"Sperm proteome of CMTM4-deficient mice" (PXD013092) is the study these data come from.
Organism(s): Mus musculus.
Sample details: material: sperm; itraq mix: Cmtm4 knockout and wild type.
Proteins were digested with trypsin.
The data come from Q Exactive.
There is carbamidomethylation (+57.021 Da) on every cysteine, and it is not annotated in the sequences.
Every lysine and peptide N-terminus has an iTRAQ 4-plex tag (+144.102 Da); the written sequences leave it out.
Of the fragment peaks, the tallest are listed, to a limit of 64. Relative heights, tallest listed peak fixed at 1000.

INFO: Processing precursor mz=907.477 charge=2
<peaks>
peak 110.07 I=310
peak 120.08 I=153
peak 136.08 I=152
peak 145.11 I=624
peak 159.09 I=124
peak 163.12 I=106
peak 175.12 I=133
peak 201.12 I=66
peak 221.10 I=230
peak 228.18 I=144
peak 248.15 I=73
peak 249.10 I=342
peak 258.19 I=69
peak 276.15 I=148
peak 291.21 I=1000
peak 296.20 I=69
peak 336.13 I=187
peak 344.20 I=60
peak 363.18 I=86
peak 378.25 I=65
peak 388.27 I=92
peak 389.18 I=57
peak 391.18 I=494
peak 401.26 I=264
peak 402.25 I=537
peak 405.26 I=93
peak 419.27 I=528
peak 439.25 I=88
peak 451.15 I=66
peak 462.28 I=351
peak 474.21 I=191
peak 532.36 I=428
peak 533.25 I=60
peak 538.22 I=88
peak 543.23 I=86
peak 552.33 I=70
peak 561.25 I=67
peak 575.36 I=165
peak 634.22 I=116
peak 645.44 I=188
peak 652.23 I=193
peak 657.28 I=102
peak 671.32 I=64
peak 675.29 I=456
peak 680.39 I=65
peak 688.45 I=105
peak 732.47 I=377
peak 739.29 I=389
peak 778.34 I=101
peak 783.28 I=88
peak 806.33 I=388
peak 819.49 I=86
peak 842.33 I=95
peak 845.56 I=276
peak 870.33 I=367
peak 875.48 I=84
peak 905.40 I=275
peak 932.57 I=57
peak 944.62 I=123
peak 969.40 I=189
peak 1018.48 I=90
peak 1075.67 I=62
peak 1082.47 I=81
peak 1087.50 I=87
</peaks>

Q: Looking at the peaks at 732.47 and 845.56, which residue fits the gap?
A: The two peaks differ by 113.09; this matches leucine or isoleucine (L/I), residue mass 113.08.

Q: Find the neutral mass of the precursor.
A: 1812.939 Da, calculated as (m/z − 1.00728) × 2.

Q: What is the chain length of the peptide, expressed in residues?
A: Number of residues: 13.

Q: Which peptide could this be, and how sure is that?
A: MDM[Oxidation]SNMVLSLIQK (confidence 99%)

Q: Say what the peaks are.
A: 291.21 is y1+, 419.27 is y2+, 532.36 is y3+, 645.44 is y4+, 732.47 is y5+, 845.56 is y6+, 944.62 is y7+, 1075.67 is y8+, 276.15 is b1+, 391.18 is b2+, 538.22 is b3+, 739.29 is b5+, 870.33 is b6+, 969.40 is b7+, 1082.47 is b8+, 401.26 is y2-H2O+, 402.25 is y2-NH3+, 474.21 is b3-CH4SO+, 561.25 is b4-CH4SO+, 675.29 is b5-CH4SO+, 806.33 is b6-CH4SO+, 905.40 is b7-CH4SO+, 1018.48 is b8-CH4SO+, 248.15 is a1+, 363.18 is a2+, 842.33 is a6+, 875.48 is precursor-CH4SO++, 201.12 is int. LS, 344.20 is int. MVL, 145.11 is cleaved tag